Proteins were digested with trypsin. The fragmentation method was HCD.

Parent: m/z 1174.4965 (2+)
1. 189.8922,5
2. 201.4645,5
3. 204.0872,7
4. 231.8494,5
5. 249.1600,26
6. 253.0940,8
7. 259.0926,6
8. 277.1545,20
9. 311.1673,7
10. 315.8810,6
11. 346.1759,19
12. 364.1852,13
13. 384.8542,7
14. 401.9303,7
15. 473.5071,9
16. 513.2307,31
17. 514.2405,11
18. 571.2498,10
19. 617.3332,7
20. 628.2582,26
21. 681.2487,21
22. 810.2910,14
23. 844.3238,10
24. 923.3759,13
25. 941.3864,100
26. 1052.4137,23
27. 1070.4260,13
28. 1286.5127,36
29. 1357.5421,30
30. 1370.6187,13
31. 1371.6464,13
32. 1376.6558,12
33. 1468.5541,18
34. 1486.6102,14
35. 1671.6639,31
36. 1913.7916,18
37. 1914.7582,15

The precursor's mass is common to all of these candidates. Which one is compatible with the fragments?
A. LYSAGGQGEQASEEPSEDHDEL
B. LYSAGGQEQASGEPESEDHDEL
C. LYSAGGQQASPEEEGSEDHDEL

LYSAGGQGEQASEEPSEDHDEL, listed as A. Matched b and y ions per candidate: 10 for A, 8 for B and 7 for C.

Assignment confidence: 0.99
Explained peaks:
249.1600: a2
253.0940: int(DH)
259.0926: int(EE)
277.1545: b2
346.1759: b3-H2O
364.1852: b3
513.2307: y4
628.2582: y5
681.2487: int(PSEDHD)
844.3238: y7
923.3759: y8-H2O
941.3864: y8
1052.4137: y9-H2O
1070.4260: y9
1286.5127: y11
1357.5421: y12
1671.6639: y15